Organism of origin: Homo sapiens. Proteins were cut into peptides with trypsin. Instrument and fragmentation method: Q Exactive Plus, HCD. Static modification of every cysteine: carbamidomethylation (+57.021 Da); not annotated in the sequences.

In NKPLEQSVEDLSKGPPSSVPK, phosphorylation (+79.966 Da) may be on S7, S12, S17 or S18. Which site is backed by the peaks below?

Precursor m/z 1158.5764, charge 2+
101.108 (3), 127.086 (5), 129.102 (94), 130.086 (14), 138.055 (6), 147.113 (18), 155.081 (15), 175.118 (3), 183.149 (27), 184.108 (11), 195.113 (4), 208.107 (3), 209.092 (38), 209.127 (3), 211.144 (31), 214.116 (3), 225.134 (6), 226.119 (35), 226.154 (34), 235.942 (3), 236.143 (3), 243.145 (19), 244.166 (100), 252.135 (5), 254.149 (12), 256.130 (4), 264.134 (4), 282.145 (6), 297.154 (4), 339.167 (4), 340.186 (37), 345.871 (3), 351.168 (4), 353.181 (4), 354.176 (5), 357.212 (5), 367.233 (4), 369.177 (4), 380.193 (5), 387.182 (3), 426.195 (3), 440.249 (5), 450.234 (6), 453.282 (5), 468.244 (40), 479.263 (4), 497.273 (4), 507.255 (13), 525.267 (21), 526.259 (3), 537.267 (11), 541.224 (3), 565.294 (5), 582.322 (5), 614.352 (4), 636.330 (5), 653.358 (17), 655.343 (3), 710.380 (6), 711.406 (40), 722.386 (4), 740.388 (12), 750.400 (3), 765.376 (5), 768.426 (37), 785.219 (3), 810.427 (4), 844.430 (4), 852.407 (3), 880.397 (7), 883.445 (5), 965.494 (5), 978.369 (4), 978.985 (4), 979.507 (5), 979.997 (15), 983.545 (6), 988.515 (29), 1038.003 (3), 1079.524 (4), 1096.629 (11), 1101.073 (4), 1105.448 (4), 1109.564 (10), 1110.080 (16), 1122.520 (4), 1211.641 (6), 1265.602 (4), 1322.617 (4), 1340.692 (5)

Supporting ion data: y10 at 983.545, y11 at 1096.629 and y12 at 1211.641. Fit: S7, not S12. A fit to y7 at 711.406, y8 at 768.426 and y11 at 1096.629 is obtained with S7 and not with S17. The assignment to S7 agrees with y7 at 711.406, y8 at 768.426 and y11 at 1096.629, while the assignment to S18 does not. The modification resides on S7; written in full, NKPLEQS(ph)VEDLSKGPPSSVPK.

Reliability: 0.99
Fragment annotation:
ion	m/z
Imm-K	101.11
y1-H2O	129.10
y1-NH3	130.09
y1	147.11
b2-H2O	225.13
b2-NH3	226.12
y2-H2O	226.15
b2	243.15
y2	244.17
int. GPP	252.14
int. PPS-H2O	264.13
int. PPS	282.15
int. GPPS	339.17
int. PLE	340.19
int. PPSS	369.18
b4	453.28
int. PLEQ	468.24
b5-NH3	565.29
b5	582.32
y6	614.35
b6	710.38
y7	711.41
y8-H2O	750.40
y8	768.43
y17-H3PO4^2	883.45
y18-H2O^2	980.00
y10	983.55
y19-H3PO4^2	988.52
y11	1096.63
b10-H3PO4	1122.52
y12	1211.64
y13	1340.69